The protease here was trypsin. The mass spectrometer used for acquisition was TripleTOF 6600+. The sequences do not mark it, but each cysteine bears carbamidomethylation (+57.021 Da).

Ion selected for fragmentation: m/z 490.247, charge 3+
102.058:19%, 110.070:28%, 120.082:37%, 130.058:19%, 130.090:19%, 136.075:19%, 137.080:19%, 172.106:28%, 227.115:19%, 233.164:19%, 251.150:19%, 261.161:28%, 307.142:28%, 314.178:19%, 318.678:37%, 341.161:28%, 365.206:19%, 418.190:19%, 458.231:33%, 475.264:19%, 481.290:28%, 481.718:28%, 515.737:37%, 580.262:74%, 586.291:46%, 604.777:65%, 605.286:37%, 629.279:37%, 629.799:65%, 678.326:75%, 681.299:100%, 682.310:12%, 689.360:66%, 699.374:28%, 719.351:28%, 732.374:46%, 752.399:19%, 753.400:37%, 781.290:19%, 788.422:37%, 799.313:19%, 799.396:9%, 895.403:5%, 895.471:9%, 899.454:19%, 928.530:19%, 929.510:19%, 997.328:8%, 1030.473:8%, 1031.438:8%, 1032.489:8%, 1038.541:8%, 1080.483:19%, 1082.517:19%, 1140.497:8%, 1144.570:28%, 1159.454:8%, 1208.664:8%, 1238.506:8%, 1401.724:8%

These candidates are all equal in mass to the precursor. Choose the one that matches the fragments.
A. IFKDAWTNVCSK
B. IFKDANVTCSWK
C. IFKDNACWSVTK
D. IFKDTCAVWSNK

B

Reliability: 99%
Peaks accounted for:
F immonium 120.082
a2 233.164
b2 261.161
y5²⁺ 341.161
y4 580.262
y11²⁺ 678.326
y5 681.299
b6 689.360
b7 788.422
b9-NH3 1032.489
y9 1080.483